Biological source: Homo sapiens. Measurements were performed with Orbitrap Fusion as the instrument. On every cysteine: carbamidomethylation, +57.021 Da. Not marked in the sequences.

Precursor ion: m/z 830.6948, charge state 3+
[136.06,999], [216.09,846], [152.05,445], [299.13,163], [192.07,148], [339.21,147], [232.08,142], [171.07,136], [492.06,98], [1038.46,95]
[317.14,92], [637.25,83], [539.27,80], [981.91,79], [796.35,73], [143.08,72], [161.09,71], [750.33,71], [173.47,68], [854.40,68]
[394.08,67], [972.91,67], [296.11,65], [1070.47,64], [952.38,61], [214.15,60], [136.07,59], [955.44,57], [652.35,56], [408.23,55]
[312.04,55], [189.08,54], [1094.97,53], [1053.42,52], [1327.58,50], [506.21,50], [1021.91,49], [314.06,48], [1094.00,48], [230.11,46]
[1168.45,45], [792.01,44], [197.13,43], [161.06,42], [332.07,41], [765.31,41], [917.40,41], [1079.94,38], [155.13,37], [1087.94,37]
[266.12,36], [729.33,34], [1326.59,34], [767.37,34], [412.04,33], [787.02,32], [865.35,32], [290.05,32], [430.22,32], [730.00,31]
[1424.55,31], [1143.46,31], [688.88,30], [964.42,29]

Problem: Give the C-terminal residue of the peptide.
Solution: Lysine (K).

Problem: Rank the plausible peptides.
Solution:
1. STQIENQHQGAQDTSDLMS(ph)PSK(+8) - 0.99

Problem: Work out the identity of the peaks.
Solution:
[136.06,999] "n/a", [216.09,846] "n/a", [152.05,445] "n/a", [299.13,163] "b3-H2O", [192.07,148] "n/a", [339.21,147] "y3", [232.08,142] "n/a", [171.07,136] "b2-H2O", [492.06,98] "n/a", [1038.46,95] "y19-H3PO4(2+)"
[317.14,92] "b3", [637.25,83] "y5", [539.27,80] "y5-H3PO4", [981.91,79] "y18-H3PO4(2+)", [796.35,73] "y15-H3PO4(2+)", [143.08,72] "n/a", [161.09,71] "a2", [750.33,71] "y6", [173.47,68] "n/a", [854.40,68] "y8-H3PO4"
[394.08,67] "n/a", [972.91,67] "n/a", [296.11,65] "n/a", [1070.47,64] "y10-H3PO4", [952.38,61] "y8", [214.15,60] "n/a", [136.07,59] "n/a", [955.44,57] "y9-H3PO4", [652.35,56] "y6-H3PO4", [408.23,55] "y4-H3PO4"
[312.04,55] "n/a", [189.08,54] "b2", [1094.97,53] "n/a", [1053.42,52] "y9", [1327.58,50] "y13-H3PO4 iso1", [506.21,50] "y4", [1021.91,49] "y18-H2O(2+)", [314.06,48] "n/a", [1094.00,48] "n/a", [230.11,46] "n/a"
[1168.45,45] "y10", [792.01,44] "n/a", [197.13,43] "n/a", [161.06,42] "n/a", [332.07,41] "n/a", [765.31,41] "n/a", [917.40,41] "y17-H3PO4(2+)", [1079.94,38] "n/a", [155.13,37] "y1", [1087.94,37] "n/a"
[266.12,36] "n/a", [729.33,34] "n/a", [1326.59,34] "y13-H3PO4", [767.37,34] "y7-H3PO4", [412.04,33] "n/a", [787.02,32] "n/a", [865.35,32] "y7", [290.05,32] "n/a", [430.22,32] "b4", [730.00,31] "n/a"
[1424.55,31] "y13", [1143.46,31] "n/a", [688.88,30] "n/a", [964.42,29] "n/a"

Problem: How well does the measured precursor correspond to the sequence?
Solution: Expected m/z 830.6946; deviation +0.2 ppm.